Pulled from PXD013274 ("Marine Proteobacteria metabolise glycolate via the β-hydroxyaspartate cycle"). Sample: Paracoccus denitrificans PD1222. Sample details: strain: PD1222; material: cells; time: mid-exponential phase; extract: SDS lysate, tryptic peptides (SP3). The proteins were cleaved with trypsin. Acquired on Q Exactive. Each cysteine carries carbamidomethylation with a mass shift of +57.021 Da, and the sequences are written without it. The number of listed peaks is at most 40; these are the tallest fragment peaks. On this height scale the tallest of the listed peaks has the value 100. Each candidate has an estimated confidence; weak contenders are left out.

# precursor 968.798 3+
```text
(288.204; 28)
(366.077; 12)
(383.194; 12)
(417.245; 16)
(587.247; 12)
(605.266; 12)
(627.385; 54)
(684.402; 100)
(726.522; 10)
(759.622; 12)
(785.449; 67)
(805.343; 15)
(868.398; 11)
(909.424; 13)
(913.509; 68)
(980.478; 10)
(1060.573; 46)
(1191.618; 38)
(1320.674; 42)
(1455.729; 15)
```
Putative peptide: MGSETVAEGPSPAEQLEMFQTGPIELR
How sure: 0.90
Calculated monoisotopic mass: 2903.3681 Da
Matched intensity: 84%
Backbone bonds with an ion: 11 of 26
Protein: PhoH-like protein (Pden_3692, A1B8B5)
Neutral mass: 2903.372 Da
Order not shown by the fragments: M1-V6, A7-E8, G9-L16, P23-I24, L26-R27
Labelled peaks: 684.402 [y6] | 913.509 [y8] | 785.449 [y7] | 627.385 [y5] | 1060.573 [y9] | 1320.674 [y11] | 1191.618 [y10] | 288.204 [y2] | 417.245 [y3] | 805.343 [b8] | 605.266 [b6] | 587.247 [b6-H2O]